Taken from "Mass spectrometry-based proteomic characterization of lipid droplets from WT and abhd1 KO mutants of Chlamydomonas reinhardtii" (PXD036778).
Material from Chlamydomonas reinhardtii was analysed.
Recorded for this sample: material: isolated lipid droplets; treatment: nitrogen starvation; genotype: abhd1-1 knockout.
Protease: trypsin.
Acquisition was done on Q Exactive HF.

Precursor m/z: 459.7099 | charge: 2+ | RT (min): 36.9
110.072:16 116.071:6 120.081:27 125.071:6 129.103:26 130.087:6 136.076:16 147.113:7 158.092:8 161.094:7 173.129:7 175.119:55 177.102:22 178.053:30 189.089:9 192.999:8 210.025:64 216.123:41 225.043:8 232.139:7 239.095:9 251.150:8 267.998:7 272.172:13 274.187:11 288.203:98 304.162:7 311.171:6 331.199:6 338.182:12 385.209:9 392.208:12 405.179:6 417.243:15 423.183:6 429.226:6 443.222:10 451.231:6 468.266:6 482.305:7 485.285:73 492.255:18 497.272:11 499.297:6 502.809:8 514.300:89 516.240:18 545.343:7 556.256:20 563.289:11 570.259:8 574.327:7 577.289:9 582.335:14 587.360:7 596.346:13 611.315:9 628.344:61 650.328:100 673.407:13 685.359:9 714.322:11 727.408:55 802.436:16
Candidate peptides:
#1 GFSAAM[+15.9949]YR, probability 90%
Monoisotopic mass: 917.4065 Da
Precursor error: -1.4 ppm
Observed mass: 917.405 Da
Labelled peaks: 175.119 y1+ +R | 338.182 y2+ +Y | 556.256 y4+ +AM[+15.9949] | 714.322 y6+ +SA | 158.092 y1-NH3+ | 492.255 y4-CH4SO+ | 563.289 y5-CH4SO+ | 650.328 y6-CH4SO+ | 177.102 a2+ | 120.081 imm F | 136.076 imm Y
Looks chimeric with: TSVNPLER, charge 2, m/z 458.25; its peaks: 304.162 y2+ | 417.243 y3+ | 514.300 y4+ | 628.344 y5+ | 727.408 y6+